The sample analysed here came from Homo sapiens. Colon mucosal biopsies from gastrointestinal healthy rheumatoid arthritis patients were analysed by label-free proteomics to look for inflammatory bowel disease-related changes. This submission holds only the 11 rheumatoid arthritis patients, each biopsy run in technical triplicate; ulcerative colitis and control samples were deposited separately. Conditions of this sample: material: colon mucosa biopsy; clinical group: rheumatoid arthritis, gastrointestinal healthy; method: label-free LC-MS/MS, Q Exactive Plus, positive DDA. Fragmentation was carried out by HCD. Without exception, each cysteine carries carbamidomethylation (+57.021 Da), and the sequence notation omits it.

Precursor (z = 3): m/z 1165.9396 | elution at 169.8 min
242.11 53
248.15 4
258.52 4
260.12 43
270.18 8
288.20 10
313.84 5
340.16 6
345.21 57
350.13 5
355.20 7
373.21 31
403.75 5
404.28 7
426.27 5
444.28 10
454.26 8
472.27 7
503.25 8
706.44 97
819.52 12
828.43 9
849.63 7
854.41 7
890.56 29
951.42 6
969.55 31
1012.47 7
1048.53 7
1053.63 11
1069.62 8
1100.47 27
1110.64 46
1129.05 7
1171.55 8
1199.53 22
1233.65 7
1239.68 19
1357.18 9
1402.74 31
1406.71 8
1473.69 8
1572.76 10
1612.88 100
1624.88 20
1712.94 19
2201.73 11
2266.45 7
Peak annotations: 242.11 (internal TTG-H2O); 260.12 (internal TTG); 270.18 (internal GIV); 288.20 (y2); 345.21 (y6-NH3++); 350.13 (internal YEG); 373.21 (internal TTGI); 503.25 (b5); 706.44 (y6); 819.52 (y7); 890.56 (y8); 1053.63 (y9); 1110.64 (y10); 1129.05 (b22++); 1239.68 (y11); 1402.74 (y12); 1612.88 (y14)
Suggested sequence: SGRTTGIVMDSGDGVTHIVPIYEGYALPHAILR
Match confidence: fairly confident, 90%
Other possibilities: -
Modifications: none; Molecular formula: C155H247N43O47S; Precursor error: -0.3 ppm; Species: Homo sapiens; Order taken from the database: S1-T5, G6-V19, P20-I21, P28-I31, L32-R33